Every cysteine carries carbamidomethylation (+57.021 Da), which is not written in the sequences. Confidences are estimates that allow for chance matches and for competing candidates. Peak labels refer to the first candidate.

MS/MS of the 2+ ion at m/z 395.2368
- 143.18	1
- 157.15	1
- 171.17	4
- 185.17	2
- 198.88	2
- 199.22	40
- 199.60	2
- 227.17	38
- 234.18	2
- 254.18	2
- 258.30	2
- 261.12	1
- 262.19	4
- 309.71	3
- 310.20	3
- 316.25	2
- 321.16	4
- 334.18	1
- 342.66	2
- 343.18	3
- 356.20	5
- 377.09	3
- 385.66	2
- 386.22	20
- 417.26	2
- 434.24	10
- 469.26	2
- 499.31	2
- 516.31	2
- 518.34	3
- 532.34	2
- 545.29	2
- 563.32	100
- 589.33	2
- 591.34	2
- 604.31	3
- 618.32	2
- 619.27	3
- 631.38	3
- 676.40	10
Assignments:
- 234.18: y2
- 321.16: y3
- 434.24: y4
- 563.32: y5
- 676.40: y6
- 227.17: b2
- 356.20: b3
- 469.26: b4
- 417.26: y4-NH3
- 199.22: a2
- 386.22: parent-H2O++
Matches: {"LLEISSK": 0.99}
Modified residues: none
Elemental formula: C35H64N8O12
Mass error: -6.7 ppm
Source protein: CSC1/OSCA1-like cytosolic domain-containing protein (AB1Y20_010460, A0AB34IPL9)
Protein positions: 68-74
Taxon: Prymnesium parvum
Measured neutral mass: 788.459 Da

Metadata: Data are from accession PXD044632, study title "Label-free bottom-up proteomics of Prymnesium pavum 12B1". The origin of the sample is Prymnesium parvum. Sample details: strain: 12B1; material: lyophilized cell pellet; extract: tryptic peptides (urea/SDS lysate). Protein cleavage by trypsin. Spectra from Orbitrap Fusion, fragmentation method CID. Low-resolution MS/MS; allow 0.5 m/z on fragment masses.